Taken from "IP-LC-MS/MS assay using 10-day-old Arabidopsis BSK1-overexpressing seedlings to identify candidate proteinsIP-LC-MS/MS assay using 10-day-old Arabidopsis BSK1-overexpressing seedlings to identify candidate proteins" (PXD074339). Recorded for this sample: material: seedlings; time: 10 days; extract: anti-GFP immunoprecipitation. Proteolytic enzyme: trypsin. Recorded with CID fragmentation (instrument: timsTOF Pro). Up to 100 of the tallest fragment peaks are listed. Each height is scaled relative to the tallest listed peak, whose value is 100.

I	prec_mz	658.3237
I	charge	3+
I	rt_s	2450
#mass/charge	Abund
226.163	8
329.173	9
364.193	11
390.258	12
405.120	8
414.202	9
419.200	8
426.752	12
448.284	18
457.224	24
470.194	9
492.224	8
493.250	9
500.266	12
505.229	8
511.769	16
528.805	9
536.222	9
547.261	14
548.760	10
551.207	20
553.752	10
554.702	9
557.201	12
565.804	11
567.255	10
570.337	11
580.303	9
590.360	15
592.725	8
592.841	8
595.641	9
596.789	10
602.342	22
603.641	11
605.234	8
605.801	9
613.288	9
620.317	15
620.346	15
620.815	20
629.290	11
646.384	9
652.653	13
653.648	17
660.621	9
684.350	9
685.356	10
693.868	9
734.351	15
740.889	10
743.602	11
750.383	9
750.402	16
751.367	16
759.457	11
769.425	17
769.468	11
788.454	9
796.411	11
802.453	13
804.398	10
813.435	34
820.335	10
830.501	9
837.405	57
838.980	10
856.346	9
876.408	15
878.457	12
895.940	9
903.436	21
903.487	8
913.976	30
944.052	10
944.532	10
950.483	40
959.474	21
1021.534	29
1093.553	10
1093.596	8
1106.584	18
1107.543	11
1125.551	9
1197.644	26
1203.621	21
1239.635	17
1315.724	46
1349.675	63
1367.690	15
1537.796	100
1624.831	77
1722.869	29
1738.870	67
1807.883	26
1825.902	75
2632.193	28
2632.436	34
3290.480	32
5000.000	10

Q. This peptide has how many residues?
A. Its length is 18 residues.

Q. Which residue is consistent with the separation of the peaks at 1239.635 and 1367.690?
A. Taking the difference yields 128.055, in agreement with glutamine (Q), residue mass 128.059.

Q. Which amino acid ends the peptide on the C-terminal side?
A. Lysine, K.

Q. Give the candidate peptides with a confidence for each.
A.
1) FSNSGLQFAALSC[+57.0215]EASRK (confident, 99%)

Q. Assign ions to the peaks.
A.
419.200 → y7++
620.317 → y11++
620.815 → y11++ 13C
652.653 → p-NH3+++
684.350 → y12++
734.351 → b7
740.889 → y13++
804.398 → y15-NH3++
837.405 → y7
950.483 → y8
1239.635 → y11
1349.675 → y12-H2O
1367.690 → y12
1537.796 → y14
1624.831 → y15
1738.870 → y16
1807.883 → y17-H2O
1825.902 → y17